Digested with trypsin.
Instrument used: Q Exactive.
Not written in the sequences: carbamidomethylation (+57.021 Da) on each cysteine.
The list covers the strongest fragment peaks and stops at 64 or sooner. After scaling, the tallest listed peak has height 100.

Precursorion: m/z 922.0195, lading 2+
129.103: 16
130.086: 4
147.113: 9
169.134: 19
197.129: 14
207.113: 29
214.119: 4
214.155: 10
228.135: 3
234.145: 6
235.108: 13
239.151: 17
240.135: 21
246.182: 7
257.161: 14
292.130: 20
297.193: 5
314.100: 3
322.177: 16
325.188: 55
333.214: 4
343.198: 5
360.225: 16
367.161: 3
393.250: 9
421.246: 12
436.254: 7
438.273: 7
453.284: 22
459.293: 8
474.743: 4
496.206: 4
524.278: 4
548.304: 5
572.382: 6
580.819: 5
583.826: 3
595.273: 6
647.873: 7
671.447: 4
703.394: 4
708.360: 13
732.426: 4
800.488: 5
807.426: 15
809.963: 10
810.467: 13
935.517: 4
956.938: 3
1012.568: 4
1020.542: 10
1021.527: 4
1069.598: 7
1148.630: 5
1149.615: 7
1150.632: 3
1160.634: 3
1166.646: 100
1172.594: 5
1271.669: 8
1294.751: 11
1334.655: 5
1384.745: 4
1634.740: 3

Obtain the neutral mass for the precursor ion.
1842.024 Da, the result of (m/z minus 1.00728) times 2.

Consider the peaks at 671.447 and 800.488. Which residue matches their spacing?
Observed 129.041, residue mass 129.043, matched to glutamate (E).

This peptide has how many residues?
17 residues long.

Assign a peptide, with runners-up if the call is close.
#1 [Gln->pyro-Glu]-QIPVQKPGPDEVLVNVK: firm

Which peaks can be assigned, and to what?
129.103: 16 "y1-H2O"
130.086: 4 "y1-NH3"
147.113: 9 "y1"
169.134: 19 "unassigned"
197.129: 14 "a2"
207.113: 29 "b2-H2O"
214.119: 4 "internal VN"
214.155: 10 "unassigned"
228.135: 3 "internal VQ"
234.145: 6 "unassigned"
235.108: 13 "unassigned"
239.151: 17 "unassigned"
240.135: 21 "unassigned"
246.182: 7 "y2"
257.161: 14 "internal QK"
292.130: 20 "unassigned"
297.193: 5 "unassigned"
314.100: 3 "unassigned"
322.177: 16 "b3"
325.188: 55 "internal PVQ"
333.214: 4 "unassigned"
343.198: 5 "y3-NH3"
360.225: 16 "y3"
367.161: 3 "internal PGPD"
393.250: 9 "a4"
421.246: 12 "b4"
436.254: 7 "unassigned"
438.273: 7 "internal IPVQ"
453.284: 22 "internal PVQK"
459.293: 8 "y4"
474.743: 4 "unassigned"
496.206: 4 "internal PGPDE"
524.278: 4 "unassigned"
548.304: 5 "unassigned"
572.382: 6 "y5"
580.819: 5 "unassigned"
583.826: 3 "y11(2+)"
595.273: 6 "internal PGPDEV"
647.873: 7 "y12(2+)"
671.447: 4 "y6"
703.394: 4 "y13-NH3(2+)"
708.360: 13 "unassigned"
732.426: 4 "unassigned"
800.488: 5 "y7"
807.426: 15 "unassigned"
809.963: 10 "y15(2+)"
810.467: 13 "y15(2+) M+1"
935.517: 4 "unassigned"
956.938: 3 "unassigned"
1012.568: 4 "y9"
1020.542: 10 "unassigned"
1021.527: 4 "unassigned"
1069.598: 7 "y10"
1148.630: 5 "y11-H2O"
1149.615: 7 "y11-NH3"
1150.632: 3 "unassigned"
1160.634: 3 "unassigned"
1166.646: 100 "y11"
1172.594: 5 "b11"
1271.669: 8 "b12"
1294.751: 11 "y12"
1334.655: 5 "unassigned"
1384.745: 4 "b13"
1634.740: 3 "unassigned"

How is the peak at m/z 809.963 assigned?
The signal at m/z 809.963 corresponds to y15(2+), namely the last 15 residues (PVQKPGPDEVLVNVK), charge 2+.

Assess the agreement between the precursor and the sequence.
Theoretical m/z 922.0198; mass error -0.4 ppm.

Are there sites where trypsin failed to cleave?
No.

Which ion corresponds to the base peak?
m/z 1166.646 represents y11, namely the last 11 residues (PGPDEVLVNVK), charge 1+.